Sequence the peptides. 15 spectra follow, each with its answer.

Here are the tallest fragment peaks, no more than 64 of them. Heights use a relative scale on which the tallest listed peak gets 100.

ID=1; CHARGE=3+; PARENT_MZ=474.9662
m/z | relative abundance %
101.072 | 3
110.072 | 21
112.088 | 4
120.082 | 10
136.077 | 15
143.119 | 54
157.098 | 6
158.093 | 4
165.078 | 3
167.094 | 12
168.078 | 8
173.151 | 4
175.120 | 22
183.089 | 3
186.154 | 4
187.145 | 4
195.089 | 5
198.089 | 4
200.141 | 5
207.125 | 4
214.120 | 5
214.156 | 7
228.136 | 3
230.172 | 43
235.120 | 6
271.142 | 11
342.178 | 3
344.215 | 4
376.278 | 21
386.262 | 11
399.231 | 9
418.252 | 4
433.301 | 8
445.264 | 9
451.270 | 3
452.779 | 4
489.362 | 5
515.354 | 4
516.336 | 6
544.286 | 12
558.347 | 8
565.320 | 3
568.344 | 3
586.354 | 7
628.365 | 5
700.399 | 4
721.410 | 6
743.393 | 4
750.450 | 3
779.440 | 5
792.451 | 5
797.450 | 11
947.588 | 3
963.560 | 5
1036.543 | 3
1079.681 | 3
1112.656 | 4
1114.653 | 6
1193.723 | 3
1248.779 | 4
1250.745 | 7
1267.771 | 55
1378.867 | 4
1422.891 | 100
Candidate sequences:
#1 [+229.1629]-NTLYAVK[+229.1629]R (0.90)
Organism: Cupriavidus necator; Precursor neutral mass: 1421.877 Da; Order not fixed by the main ion series: V6-K7
Annotated peaks:
ion	m/z
immonium R-NH3	112.088
immonium Y	136.077
y1-NH3	158.093
y1	175.120
cleaved tag	230.172
b1	344.215
b2	445.264
y2-NH3	515.354
b3	558.347
b4	721.410
b5	792.451
y7	1079.681
b7	1248.779
parent	1422.891

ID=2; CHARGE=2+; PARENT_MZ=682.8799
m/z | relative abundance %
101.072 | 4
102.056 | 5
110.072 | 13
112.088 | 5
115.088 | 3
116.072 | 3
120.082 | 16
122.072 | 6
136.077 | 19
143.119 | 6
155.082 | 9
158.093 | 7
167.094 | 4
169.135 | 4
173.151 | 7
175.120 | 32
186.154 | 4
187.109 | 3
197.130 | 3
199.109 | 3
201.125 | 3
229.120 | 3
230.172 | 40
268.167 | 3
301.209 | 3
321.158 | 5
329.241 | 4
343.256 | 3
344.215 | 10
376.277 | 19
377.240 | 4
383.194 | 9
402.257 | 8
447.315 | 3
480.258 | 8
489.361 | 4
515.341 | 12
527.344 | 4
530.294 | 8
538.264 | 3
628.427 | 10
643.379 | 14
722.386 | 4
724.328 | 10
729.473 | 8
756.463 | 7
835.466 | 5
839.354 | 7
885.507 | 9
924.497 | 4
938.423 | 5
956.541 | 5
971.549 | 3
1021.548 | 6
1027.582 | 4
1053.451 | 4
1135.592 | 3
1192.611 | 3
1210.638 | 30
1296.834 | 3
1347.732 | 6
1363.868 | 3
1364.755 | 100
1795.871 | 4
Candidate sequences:
#1 [+229.1629]-NWLIEAAYR (0.99)
Organism: Cupriavidus necator; Precursor neutral mass: 1363.745 Da; Order not fixed by the main ion series: none
Annotated peaks:
ion	m/z
immonium E	102.056
immonium R-NH3	112.088
immonium Y	136.077
y1-NH3	158.093
y1	175.120
cleaved tag	230.172
y2-NH3	321.158
b1	344.215
y4	480.258
b2	530.294
b3	643.379
y6	722.386
b4	756.463
y7	835.466
b5	885.507
b6	956.541
y8	1021.548
b7	1027.582
parent	1364.755

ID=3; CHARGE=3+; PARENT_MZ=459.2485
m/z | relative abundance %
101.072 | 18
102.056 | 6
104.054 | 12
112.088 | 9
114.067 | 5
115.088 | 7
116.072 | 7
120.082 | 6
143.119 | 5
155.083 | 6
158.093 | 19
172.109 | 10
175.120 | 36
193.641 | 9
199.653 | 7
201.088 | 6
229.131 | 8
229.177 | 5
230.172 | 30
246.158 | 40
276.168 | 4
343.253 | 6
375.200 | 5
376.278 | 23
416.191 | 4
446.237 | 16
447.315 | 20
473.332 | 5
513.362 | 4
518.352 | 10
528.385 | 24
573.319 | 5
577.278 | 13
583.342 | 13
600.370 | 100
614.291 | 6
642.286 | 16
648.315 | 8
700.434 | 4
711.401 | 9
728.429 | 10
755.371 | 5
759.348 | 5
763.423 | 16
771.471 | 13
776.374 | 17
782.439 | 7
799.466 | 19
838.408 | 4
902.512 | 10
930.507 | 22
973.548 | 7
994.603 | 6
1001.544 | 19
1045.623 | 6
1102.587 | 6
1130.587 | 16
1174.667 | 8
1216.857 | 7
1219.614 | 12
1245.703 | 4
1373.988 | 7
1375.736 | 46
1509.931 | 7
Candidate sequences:
#1 [+229.1629]-RVDQAMAEAR (0.99)
Organism: Cupriavidus necator; Precursor neutral mass: 1374.724 Da; Order not fixed by the main ion series: V2-D3
Annotated peaks:
ion	m/z
immonium Q	101.072
immonium E	102.056
immonium M	104.054
immonium R-NH3	112.088
y1-NH3	158.093
y1	175.120
b1^2	193.641
internal AE	201.088
y2-NH3	229.131
cleaved tag	230.172
y2	246.158
y3	375.200
y4	446.237
y5	577.278
b3-NH3	583.342
b3	600.370
y6	648.315
a4	700.434
b4-NH3	711.401
b4	728.429
y7-NH3	759.348
a5	771.471
y7	776.374
b5-NH3	782.439
b5	799.466
a6	902.512
b6	930.507
a7	973.548
b7	1001.544
a8	1102.587
b8	1130.587
parent	1375.736

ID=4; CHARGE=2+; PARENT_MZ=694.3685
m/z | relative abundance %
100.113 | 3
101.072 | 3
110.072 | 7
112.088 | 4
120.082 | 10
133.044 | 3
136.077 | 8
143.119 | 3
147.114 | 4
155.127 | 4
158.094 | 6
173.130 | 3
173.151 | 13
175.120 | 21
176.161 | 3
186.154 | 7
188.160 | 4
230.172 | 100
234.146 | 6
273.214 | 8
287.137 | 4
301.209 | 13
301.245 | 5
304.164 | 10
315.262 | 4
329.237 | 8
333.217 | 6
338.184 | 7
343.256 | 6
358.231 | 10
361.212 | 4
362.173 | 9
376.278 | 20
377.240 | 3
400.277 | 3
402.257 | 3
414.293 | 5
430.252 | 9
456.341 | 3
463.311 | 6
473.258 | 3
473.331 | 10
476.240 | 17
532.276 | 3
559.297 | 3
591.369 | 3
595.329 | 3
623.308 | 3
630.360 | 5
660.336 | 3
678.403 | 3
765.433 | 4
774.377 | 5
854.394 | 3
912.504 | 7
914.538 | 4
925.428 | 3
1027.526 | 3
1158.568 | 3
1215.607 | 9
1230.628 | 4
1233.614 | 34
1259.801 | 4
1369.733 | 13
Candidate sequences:
#1 [+229.1629]-MDFSSGASK[+229.1629] (0.99)
Organism: Cupriavidus necator; Precursor neutral mass: 1386.722 Da; Order not fixed by the main ion series: none
Annotated peaks:
ion	m/z
immonium F	120.082
cleaved tag	230.172
a1	333.217
b1	361.212
y1	376.278
y2	463.311
b2	476.240
y4	591.369
b3	623.308
y5	678.403
y6	765.433
b6	854.394
y7	912.504
b7	925.428
y8	1027.526

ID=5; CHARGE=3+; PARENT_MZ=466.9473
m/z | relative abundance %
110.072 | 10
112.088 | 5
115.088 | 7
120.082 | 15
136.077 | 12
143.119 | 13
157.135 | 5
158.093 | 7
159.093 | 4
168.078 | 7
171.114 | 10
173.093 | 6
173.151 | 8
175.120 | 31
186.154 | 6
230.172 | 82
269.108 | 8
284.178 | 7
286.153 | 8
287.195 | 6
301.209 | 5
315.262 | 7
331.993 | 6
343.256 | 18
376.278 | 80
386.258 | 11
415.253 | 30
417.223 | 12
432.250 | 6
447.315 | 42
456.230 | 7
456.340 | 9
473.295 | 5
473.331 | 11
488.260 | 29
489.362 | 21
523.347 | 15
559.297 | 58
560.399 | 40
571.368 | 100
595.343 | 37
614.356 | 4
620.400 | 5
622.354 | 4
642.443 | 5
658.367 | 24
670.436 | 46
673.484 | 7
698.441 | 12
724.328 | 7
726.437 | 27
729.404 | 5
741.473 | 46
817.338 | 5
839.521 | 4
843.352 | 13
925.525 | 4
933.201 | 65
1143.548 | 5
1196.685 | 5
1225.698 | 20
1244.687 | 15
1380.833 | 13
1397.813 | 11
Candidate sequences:
#1 [+229.1629]-LIDVAVAANQR (0.99)
Organism: Cupriavidus necator; Precursor neutral mass: 1397.820 Da; Order not fixed by the main ion series: N9-Q10
Annotated peaks:
ion	m/z
immonium R-NH3	112.088
y1-NH3	158.093
y1	175.120
cleaved tag	230.172
y2-NH3	286.153
a1	315.262
b1	343.256
y3	417.223
b2	456.340
y4	488.260
y5	559.297
b3	571.368
a4	642.443
y6	658.367
b4	670.436
y7	729.404
b5	741.473

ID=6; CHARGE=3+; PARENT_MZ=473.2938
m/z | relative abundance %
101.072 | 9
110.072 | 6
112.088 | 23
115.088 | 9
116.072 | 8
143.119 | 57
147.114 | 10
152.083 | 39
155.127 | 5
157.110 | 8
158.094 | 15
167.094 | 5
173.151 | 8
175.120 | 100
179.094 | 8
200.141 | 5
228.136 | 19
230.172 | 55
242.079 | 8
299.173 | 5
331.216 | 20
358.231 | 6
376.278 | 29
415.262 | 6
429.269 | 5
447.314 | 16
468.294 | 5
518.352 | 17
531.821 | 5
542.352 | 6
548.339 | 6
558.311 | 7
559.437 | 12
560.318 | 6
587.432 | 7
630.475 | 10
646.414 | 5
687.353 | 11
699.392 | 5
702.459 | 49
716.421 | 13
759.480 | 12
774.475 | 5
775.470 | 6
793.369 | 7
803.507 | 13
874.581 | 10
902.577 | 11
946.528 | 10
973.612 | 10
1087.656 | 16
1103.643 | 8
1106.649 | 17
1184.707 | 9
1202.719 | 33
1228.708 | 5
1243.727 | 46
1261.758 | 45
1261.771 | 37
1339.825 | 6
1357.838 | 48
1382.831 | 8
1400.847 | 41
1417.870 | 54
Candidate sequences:
#1 [+229.1629]-K[+229.1629]DTVANRR (0.99)
Organism: Cupriavidus necator; Precursor neutral mass: 1416.860 Da; Order not fixed by the main ion series: none
Annotated peaks:
ion	m/z
immonium R-NH3	112.088
y1-H2O	157.110
y1-NH3	158.094
y1	175.120
cleaved tag	230.172
a1	559.437
b1	587.432
y6-NH3	699.392
b2	702.459
y6	716.421
b3	803.507
a4	874.581
b4	902.577
b5	973.612
b6	1087.656
parent	1417.870

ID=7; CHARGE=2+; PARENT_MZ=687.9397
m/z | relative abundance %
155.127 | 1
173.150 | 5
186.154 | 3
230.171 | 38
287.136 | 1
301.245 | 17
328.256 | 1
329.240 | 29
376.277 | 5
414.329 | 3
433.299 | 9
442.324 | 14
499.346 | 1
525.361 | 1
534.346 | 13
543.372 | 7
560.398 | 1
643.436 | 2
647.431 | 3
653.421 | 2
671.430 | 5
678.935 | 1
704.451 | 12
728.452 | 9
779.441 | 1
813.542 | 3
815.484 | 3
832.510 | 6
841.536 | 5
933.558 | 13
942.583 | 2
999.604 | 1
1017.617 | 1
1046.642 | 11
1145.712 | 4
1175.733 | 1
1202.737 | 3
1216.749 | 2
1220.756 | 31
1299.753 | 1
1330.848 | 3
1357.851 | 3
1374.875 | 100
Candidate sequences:
#1 [+229.1629]-VITQGITGK[+229.1629] (0.99)
Organism: Cupriavidus necator; Precursor neutral mass: 1373.865 Da; Order not fixed by the main ion series: none
Annotated peaks:
ion	m/z
cleaved tag	230.171
internal TQG	287.136
a1	301.245
b1	329.240
y1	376.277
a2	414.329
y2	433.299
b2	442.324
b3-H2O	525.361
y3	534.346
b3	543.372
a4	643.436
y4	647.431
b4-H2O	653.421
b4	671.430
parent-H2O^2	678.935
y5	704.451
b5	728.452
a6	813.542
y6-NH3	815.484
y6	832.510
b6	841.536
y7	933.558
b7	942.583
b8	999.604
y8	1046.642
parent	1374.875

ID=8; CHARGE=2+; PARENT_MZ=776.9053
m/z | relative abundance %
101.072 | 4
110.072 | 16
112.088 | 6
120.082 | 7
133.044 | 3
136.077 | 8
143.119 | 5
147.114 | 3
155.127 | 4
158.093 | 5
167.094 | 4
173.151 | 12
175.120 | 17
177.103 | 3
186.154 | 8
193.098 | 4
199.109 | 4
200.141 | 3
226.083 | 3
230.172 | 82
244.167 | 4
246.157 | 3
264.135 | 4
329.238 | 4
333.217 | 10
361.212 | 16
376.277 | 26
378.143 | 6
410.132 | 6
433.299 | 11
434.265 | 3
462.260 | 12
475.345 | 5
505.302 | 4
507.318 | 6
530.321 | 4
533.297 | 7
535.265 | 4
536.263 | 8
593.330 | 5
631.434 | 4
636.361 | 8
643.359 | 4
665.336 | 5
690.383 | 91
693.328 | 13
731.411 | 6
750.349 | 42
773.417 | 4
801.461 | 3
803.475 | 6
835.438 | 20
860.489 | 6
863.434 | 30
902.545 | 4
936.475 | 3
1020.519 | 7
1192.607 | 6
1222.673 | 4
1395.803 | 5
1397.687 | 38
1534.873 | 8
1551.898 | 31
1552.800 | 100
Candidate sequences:
#1 [+229.1629]-MTAC[+57.0215]GIPC[+57.0215]GK[+229.1629] (0.99)
Organism: Cupriavidus necator; Precursor neutral mass: 1551.796 Da; Order not fixed by the main ion series: none
Annotated peaks:
ion	m/z
immonium C(cam)	133.044
cleaved tag	230.172
a1	333.217
b1	361.212
y1	376.277
y2	433.299
a2	434.265
b2	462.260
a3	505.302
b3	533.297
y3	593.330
a4	665.336
y4	690.383
b4	693.328
b5	750.349
y5	803.475
a6	835.438
y6	860.489
b6	863.434
y7	1020.519
y9	1192.607

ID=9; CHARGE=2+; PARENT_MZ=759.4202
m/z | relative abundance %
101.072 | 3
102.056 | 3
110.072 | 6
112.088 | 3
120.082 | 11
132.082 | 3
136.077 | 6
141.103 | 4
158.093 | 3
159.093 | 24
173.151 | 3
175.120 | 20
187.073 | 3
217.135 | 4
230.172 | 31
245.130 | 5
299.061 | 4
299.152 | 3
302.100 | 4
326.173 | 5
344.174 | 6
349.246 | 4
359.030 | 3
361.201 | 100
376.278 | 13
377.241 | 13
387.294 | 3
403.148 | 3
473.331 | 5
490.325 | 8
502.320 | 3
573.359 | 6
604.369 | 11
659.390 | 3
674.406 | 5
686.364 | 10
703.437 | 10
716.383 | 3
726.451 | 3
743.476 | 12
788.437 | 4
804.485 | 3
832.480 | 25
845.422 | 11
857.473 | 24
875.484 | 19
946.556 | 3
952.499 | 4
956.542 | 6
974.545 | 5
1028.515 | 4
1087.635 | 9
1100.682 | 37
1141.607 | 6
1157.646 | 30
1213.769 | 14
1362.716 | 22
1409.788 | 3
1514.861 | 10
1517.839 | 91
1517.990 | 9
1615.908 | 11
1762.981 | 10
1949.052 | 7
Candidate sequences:
#1 [+229.1629]-FLNVEPLDWR (0.99)
Organism: Cupriavidus necator; Precursor neutral mass: 1516.826 Da; Order not fixed by the main ion series: P6-D8
Annotated peaks:
ion	m/z
immonium E	102.056
immonium R-NH3	112.088
immonium F	120.082
y1-NH3	158.093
immonium W	159.093
y1	175.120
cleaved tag	230.172
internal VEP	326.173
y2-NH3	344.174
a1	349.246
y2	361.201
b1	377.241
b2	490.325
b3	604.369
y5	686.364
b4	703.437
a5	804.485
b5	832.480
y8	1028.515
y9	1141.607
b8	1157.646
parent	1517.839

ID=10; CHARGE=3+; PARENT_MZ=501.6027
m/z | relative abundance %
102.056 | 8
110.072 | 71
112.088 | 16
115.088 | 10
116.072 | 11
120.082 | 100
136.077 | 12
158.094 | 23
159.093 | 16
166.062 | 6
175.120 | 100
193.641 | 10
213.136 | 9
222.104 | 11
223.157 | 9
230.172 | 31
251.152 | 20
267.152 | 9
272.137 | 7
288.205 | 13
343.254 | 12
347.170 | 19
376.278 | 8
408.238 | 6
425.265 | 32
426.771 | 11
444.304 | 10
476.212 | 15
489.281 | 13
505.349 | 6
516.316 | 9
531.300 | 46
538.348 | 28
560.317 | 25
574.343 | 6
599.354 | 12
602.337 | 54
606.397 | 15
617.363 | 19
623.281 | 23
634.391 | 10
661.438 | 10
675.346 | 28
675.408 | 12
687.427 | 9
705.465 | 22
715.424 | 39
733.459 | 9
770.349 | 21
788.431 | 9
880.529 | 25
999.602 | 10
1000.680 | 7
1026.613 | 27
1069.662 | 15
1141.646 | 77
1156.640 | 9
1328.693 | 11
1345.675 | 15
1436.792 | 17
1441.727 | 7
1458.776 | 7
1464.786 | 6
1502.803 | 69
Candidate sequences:
#1 [+229.1629]-RFTVFFEGDR (0.99)
Organism: Cupriavidus necator; Precursor neutral mass: 1501.786 Da; Order not fixed by the main ion series: F2-T3, G8-D9
Annotated peaks:
ion	m/z
immonium E	102.056
immonium R-NH3	112.088
immonium F	120.082
y1-NH3	158.094
y1	175.120
b1^2	193.641
cleaved tag	230.172
y2-H2O	272.137
y3	347.170
y4	476.212
a2	505.349
b2-NH3	516.316
a3	606.397
b3-NH3	617.363
y5	623.281
b3	634.391
a4	705.465
b4	733.459
y6	770.349
b5	880.529
b7	1156.640
b9	1328.693
parent	1502.803

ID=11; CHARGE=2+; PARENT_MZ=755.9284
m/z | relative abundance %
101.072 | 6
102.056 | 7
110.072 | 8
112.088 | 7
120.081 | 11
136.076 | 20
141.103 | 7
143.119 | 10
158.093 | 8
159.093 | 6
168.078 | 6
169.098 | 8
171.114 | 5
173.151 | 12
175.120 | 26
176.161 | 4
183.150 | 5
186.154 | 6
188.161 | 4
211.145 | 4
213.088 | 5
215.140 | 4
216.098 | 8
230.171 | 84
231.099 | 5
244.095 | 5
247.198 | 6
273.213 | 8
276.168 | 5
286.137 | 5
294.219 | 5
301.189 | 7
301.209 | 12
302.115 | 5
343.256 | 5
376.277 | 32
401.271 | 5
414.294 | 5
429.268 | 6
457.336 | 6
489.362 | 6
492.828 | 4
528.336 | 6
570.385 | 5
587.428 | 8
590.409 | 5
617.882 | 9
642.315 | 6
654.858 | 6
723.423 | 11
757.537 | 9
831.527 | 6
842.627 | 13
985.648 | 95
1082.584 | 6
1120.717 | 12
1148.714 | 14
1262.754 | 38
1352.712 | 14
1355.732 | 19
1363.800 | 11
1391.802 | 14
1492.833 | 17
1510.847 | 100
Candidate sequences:
#1 [+229.1629]-AGAGPETLAPLER (0.90)
Precursor neutral mass: 1509.842 Da; Order not fixed by the main ion series: G2-A3, G4-E12
Annotated peaks:
ion	m/z
immonium E	102.056
immonium R-NH3	112.088
y1-NH3	158.093
y1	175.120
cleaved tag	230.171
a1	273.213
b1	301.209
a3	401.271
b3	429.268
y10	1082.584
parent	1510.847

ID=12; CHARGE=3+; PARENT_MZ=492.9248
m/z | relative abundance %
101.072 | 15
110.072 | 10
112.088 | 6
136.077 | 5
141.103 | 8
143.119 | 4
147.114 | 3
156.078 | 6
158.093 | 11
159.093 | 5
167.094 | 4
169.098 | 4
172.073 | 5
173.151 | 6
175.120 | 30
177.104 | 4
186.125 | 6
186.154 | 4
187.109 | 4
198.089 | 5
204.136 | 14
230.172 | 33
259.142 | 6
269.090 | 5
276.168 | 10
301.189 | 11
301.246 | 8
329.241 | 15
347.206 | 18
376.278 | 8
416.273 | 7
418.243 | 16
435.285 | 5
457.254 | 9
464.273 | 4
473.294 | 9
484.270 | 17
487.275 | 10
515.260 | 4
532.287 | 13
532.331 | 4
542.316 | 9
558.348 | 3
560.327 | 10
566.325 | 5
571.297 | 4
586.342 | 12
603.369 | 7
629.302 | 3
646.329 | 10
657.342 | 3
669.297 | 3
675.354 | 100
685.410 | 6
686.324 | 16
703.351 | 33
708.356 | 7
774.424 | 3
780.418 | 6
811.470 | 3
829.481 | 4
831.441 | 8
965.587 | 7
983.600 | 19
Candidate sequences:
#1 [+229.1629]-VSGSDVGNNAATR (0.99)
Organism: Cupriavidus necator; Precursor neutral mass: 1475.753 Da; Order not fixed by the main ion series: none
Annotated peaks:
ion	m/z
immonium R-NH3	112.088
y1-NH3	158.093
internal GN	172.073
y1	175.120
cleaved tag	230.172
y2-NH3	259.142
y2	276.168
a1	301.246
b1	329.241
y3	347.206
b2	416.273
y4	418.243
b3	473.294
y5-NH3	515.260
y5	532.287
a4	532.331
b4-H2O	542.316
b4	560.327
y6-NH3	629.302
y6	646.329
b5-H2O	657.342
b5	675.354
y7-NH3	686.324
y7	703.351
b6	774.424
b7	831.441

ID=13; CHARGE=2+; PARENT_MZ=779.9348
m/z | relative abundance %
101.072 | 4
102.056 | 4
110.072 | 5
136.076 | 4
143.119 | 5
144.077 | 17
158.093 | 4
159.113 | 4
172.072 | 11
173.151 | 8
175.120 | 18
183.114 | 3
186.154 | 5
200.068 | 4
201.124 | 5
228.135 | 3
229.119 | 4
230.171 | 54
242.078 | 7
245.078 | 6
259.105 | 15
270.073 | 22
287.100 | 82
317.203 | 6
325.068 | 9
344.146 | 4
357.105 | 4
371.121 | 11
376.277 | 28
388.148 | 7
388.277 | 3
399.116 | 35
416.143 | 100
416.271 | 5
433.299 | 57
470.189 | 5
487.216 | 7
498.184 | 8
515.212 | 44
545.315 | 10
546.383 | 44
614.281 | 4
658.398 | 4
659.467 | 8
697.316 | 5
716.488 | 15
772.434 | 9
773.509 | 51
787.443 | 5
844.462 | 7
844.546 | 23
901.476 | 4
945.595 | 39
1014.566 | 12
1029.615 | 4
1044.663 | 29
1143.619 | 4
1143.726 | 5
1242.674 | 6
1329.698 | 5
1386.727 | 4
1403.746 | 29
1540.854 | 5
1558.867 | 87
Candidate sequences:
#1 [+229.1629]-SVEIEGLGVEAAR (0.90)
Organism: Cupriavidus necator; Precursor neutral mass: 1557.855 Da; Order not fixed by the main ion series: L7-G8, V9-E10
Annotated peaks:
ion	m/z
immonium E	102.056
y1-NH3	158.093
y1	175.120
cleaved tag	230.171
b1	317.203
a2	388.277
b2	416.271
b3	545.315
b4	658.398
y8	772.434
b5	787.443
b6	844.462
y9	901.476
b8	1014.566
b10	1242.674
parent	1558.867

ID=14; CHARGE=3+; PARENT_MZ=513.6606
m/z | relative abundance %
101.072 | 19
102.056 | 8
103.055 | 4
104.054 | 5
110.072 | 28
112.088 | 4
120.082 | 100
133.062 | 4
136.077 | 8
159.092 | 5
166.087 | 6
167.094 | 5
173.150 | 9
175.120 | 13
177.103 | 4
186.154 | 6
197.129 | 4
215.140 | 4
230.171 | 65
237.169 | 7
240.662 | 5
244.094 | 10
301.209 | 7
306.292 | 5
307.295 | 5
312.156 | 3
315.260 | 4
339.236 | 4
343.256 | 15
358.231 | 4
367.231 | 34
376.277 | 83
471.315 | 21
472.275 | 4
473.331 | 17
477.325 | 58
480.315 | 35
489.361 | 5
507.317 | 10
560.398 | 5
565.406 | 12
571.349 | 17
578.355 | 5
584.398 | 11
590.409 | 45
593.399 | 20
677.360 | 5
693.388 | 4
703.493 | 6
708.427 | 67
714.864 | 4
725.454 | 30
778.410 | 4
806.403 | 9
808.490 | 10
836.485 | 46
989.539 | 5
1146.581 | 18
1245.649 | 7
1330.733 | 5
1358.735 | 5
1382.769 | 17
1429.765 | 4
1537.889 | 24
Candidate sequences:
#1 [+229.1629]-HLLDQILTK[+229.1629] (0.99)
Organism: Cupriavidus necator; Precursor neutral mass: 1537.960 Da; Order not fixed by the main ion series: none
Annotated peaks:
ion	m/z
immonium Q	101.072
immonium H	110.072
internal LT-H2O	197.129
internal LT	215.140
cleaved tag	230.171
b2^2	240.662
internal DQ	244.094
a1	339.236
b1	367.231
y1	376.277
y2	477.325
b2	480.315
a3	565.406
y3	590.409
b3	593.399
y4	703.493
b4	708.427
a5	808.490
b5	836.485

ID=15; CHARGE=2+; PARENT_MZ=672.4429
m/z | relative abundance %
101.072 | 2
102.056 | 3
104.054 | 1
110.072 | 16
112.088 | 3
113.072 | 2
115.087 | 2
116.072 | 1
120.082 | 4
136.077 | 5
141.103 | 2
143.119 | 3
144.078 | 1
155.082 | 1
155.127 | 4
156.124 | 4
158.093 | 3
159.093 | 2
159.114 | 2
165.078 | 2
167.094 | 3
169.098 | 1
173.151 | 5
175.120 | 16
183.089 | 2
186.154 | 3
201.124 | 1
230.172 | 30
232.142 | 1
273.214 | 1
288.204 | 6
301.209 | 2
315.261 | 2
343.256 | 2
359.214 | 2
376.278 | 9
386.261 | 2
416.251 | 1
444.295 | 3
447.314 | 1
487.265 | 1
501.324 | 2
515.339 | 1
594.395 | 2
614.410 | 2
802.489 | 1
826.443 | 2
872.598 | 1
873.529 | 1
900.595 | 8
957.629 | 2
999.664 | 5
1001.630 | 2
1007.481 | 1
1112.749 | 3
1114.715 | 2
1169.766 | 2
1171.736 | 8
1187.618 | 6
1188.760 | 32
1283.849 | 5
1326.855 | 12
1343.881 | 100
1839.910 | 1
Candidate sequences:
#1 [+229.1629]-LK[+229.1629]AEVLGR (0.90)
Organism: Cupriavidus necator; Precursor neutral mass: 1342.871 Da; Order not fixed by the main ion series: K2-E4
Annotated peaks:
ion	m/z
immonium E	102.056
immonium R-NH3	112.088
y1-NH3	158.093
y1	175.120
cleaved tag	230.172
y2	232.142
a1	315.261
b1	343.256
y4	444.295
y7^2	501.324
a4	872.598
b4	900.595
b5	999.664
y7	1001.630
b6	1112.749
b7	1169.766
parent	1343.881

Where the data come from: The analysed material came from Cupriavidus necator H16. The enzyme used for digestion was trypsin. Spectra were acquired on Q Exactive. Note that fragments of known charge are reported as if singly charged.